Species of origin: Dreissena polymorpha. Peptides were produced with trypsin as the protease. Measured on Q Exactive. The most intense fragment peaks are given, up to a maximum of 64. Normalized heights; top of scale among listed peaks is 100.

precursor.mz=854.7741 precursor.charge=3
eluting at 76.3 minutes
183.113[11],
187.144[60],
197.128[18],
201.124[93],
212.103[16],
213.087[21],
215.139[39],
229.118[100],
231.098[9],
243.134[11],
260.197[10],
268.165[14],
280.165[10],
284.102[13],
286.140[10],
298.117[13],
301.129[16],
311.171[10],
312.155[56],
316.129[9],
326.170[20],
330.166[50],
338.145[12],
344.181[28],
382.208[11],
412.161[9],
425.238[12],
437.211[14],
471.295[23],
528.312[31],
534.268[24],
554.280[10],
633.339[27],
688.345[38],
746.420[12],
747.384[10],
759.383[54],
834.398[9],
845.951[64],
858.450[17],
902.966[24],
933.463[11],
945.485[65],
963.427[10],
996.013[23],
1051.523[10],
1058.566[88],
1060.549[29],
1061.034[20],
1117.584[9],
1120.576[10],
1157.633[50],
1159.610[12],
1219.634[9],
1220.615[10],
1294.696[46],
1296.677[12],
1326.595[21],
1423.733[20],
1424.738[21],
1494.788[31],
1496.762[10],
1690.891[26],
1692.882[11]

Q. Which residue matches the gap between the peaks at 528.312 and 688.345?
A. The two peaks differ by 160.033; this matches cysteine (C) with carbamidomethylation, residue mass 160.031.

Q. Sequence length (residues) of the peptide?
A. Its length is 23 residues.

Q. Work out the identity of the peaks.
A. y2 = 260.197, y4 = 471.295, y5 = 528.312, y6 = 688.345, y7 = 759.383, y8 = 858.450, y9 = 945.485, y10 = 1058.566, y11 = 1157.633, y12 = 1294.696, y13 = 1423.733, y14 = 1494.788, y16 = 1690.891, y16++ = 845.951, y17++ = 902.966, y18++ = 996.013, b2 = 229.118, b3 = 330.166, b3-H2O = 312.155, b4-H2O = 425.238, b5-H2O = 554.280, a2 = 201.124, internal TL-CO = 187.144, internal PV = 197.128, internal NP = 212.103, internal ET-H2O = 213.087, internal TL = 215.139, internal ET = 231.098, internal LE = 243.134, internal PVA = 268.165, internal EW-H2O = 298.117, internal WN = 301.129, internal NPV = 311.171, internal EW = 316.129, internal ETL-H2O = 326.170, internal AEH = 338.145, internal ETL = 344.181, internal NPVA = 382.208, internal VAEH = 437.211, internal PVAEH = 534.268, internal PVAEHV = 633.339, y13 isotope = 1424.738

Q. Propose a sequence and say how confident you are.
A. VETLEWNPVAEHVISVAC(+57.02)GPNIK
Conf.: 99%
Alternative assignments: -